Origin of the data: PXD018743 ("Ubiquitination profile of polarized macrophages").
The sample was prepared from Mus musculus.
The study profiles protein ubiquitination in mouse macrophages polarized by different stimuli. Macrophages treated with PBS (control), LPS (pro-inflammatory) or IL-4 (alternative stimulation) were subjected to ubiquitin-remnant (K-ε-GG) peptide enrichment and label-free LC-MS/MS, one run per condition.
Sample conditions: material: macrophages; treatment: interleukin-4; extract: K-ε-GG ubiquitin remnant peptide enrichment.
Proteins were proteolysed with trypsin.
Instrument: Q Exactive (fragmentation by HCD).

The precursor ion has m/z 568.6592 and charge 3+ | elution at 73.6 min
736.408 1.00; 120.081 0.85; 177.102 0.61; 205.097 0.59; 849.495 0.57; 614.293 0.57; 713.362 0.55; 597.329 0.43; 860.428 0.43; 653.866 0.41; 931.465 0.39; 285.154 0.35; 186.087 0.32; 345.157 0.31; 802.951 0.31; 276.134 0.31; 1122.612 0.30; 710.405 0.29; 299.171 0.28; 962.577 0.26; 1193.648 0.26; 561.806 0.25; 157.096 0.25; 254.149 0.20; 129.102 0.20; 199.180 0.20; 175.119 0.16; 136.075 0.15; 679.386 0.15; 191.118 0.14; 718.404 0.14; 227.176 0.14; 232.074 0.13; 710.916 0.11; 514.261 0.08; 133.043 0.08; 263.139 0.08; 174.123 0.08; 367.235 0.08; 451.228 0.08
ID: VGQLLAC(cam)LIGTQFRK (99%)
Intensity explained: 65%; Protein match: Myeloperoxidase (Mpo, P11247); Protein positions: 631-645; Protein's organism: Mus musculus; Residues whose order the peaks leave open: T11-K15
Annotation: y5 679.386 | y6 736.408 | y7 849.495 | y8 962.577 | y9 1122.612 | y9 2+ 561.806 | y10 1193.648 | y10 2+ 597.329 | y11 2+ 653.866 | y12 2+ 710.405 | y14 2+ 802.951 | b2 157.096 | b3 285.154 | y6-H2O 718.404 | a2 129.102 | GQ internal 186.087 | LL-CO internal 199.180 | LL internal 227.176 | AC(cam) internal 232.074 | QF internal 276.134 | GQL internal 299.171 | LAC(cam) internal 345.157 | imm(F) 120.081 | imm(C(cam)) 133.043